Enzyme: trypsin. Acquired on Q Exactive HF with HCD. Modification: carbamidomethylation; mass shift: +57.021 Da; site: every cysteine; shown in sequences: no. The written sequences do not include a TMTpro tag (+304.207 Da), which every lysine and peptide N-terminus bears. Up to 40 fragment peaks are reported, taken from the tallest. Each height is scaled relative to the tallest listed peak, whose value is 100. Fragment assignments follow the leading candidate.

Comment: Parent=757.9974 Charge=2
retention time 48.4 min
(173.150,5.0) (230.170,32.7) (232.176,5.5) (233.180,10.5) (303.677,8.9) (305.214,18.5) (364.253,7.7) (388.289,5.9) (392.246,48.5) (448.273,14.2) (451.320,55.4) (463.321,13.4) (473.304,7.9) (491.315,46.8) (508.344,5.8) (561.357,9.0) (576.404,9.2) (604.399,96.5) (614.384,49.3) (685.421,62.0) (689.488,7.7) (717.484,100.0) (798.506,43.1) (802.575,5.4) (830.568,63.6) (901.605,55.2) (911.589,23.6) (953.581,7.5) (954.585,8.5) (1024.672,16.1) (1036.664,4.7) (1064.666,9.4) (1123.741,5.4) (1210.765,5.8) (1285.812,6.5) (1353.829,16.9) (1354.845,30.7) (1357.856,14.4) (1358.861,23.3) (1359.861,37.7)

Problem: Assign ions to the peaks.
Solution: 305.214: intact tag, 364.253: a1, 392.246: b1, 451.320: y1, 463.321: a2, 473.304: b2-18, 491.315: b2, 576.404: a3, 604.399: b3, 614.384: y2, 685.421: y3, 689.488: a4, 717.484: b4, 798.506: y4, 802.575: a5, 830.568: b5, 901.605: b6, 911.589: y5, 1024.672: y6, 1064.666: b7, 1123.741: y7

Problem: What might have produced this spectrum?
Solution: SVLLLAYK - 0.99